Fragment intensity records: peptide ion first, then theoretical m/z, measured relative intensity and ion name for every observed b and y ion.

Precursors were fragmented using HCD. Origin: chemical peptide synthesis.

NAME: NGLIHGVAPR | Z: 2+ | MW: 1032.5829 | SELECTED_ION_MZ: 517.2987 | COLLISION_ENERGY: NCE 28
172.07=16 b2;
175.12=2 y1;
272.17=8 y2;
285.16=72 b3;
318.68=45 y6^2;
343.21=15 y3;
375.22=26 y7^2;
398.24=13 b4;
431.77=12 y8^2;
442.28=6 y4;
460.28=18 y9^2;
499.30=60 y5;
535.30=19 b5;
592.32=4 b6;
636.36=100 y6;
691.39=8 b7;
749.44=48 y7;
762.43=6 b8;
862.53=3 y8

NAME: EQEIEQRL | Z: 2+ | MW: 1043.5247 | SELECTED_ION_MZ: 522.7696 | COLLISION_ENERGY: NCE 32
132.10=4 y1;
258.11=14 b2;
288.20=11 y2;
329.70=2 y5^2;
387.15=5 b3;
416.26=46 y3;
545.30=100 y4;
658.39=48 y5;
787.43=72 y6;
915.49=2 y7

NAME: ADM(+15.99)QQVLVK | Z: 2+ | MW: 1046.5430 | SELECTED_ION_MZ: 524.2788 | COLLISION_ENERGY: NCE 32
147.11=100 y1;
187.07=23 b2;
246.18=62 y2;
334.11=22 b3;
359.27=54 y3;
431.25=40 y7^2;
458.33=35 y4;
462.17=9 b4;
488.76=12 y8^2;
586.39=44 y5;
590.22=15 b5;
689.29=13 b6;
714.45=54 y6;
802.38=8 b7;
861.49=21 y7;
901.44=2 b8;
976.51=5 y8

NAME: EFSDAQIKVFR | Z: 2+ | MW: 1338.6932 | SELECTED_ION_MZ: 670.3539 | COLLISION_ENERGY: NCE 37
175.12=42 y1;
277.12=15 b2;
322.19=43 y2;
331.72=2 y5^2;
395.75=1 y6^2;
421.26=56 y3;
431.27=24 y7^2;
479.18=2 b4;
488.78=9 y8^2;
532.30=25 y9^2;
549.35=98 y4;
550.21=5 b5;
605.83=7 y10^2;
662.43=83 y5;
678.27=2 b6;
790.49=62 y6;
861.53=85 y7;
976.56=45 y8;
1063.59=100 y9;
1210.66=5 y10